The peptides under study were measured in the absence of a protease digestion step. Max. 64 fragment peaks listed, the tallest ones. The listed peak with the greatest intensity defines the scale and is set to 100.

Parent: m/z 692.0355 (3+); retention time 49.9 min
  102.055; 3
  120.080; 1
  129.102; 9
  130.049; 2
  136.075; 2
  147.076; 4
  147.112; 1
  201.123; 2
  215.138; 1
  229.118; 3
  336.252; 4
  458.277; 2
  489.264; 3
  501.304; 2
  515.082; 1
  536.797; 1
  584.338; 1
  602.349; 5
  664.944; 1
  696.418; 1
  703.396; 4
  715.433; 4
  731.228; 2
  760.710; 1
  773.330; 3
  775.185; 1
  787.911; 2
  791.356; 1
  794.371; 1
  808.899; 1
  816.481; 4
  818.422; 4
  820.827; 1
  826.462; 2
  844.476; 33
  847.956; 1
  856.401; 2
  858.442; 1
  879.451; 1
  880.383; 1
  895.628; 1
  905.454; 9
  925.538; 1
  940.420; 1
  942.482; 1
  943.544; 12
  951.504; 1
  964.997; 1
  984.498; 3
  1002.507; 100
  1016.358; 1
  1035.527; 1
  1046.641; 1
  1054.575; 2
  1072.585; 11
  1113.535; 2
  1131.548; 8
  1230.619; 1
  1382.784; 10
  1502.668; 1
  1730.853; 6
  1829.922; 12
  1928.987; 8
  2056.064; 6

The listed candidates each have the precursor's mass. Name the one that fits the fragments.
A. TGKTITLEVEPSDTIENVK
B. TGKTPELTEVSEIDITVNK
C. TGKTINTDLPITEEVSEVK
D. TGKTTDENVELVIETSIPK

TGKTITLEVEPSDTIENVK, labeled A.

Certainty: 0.98
Ion assignments: immonium E (102.055), y1-H2O (129.102), y1 (147.112), internal-EV-CO (201.123), internal-TI (215.138), internal-EV (229.118), y4 (489.264), b5 (501.304), b10++ (536.797), b6-H2O (584.338), b6 (602.349), y6 (703.396), b7 (715.433), a8 (816.481), y7 (818.422), b8-H2O (826.462), b8 (844.476), y8 (905.454), b9-H2O (925.538), b9 (943.544), y9-H2O (984.498), y9 (1002.507), b10-H2O (1054.575), b10 (1072.585), y10-H2O (1113.535), y10 (1131.548), y11 (1230.619)